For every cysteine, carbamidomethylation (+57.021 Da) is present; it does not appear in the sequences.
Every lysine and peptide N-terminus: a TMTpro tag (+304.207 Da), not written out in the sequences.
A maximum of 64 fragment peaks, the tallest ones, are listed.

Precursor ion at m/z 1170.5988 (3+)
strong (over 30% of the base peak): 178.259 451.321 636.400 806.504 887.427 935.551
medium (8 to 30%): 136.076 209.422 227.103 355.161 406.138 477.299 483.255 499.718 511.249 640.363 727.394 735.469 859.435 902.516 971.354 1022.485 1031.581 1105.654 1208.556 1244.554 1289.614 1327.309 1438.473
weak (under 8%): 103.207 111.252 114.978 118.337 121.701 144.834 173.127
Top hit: TAYSCYGTVSSLNGEPEQGVAVEAVGQK
Estimated confidence: 0.90
Molecular formula: C139[13C]14H243N35[15N]4O52S
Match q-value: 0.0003
From protein: BOS complex subunit NOMO1 (Nomo1, Q6GQT9)
Position in protein: 951-978
Organism: Mus musculus
Precursor neutral mass: 3508.775 Da
Order taken from the database: T1-A2, Y6-T8, V9-V20, A21-V22, G26-Q27
Matched peaks: 136.076 imm(Y), 227.103 internal-EP, 355.161 internal-PEQ, 451.321 y1, 477.299 b2, 511.249 internal-PEQGV, 636.400 y3, 640.363 b3, 727.394 b4, 735.469 y4, 806.504 y5, 859.435 a5, 887.427 b5, 935.551 y6, 1105.654 y8, 1208.556 b8, 1289.614 b9-18

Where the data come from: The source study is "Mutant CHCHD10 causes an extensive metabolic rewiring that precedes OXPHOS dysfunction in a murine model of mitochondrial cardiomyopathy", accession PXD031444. The sample was obtained from Mus musculus. Sample conditions: material: heart. The protease here was trypsin. Mass spectrometer: Orbitrap Fusion Lumos. Fragmentation method: HCD.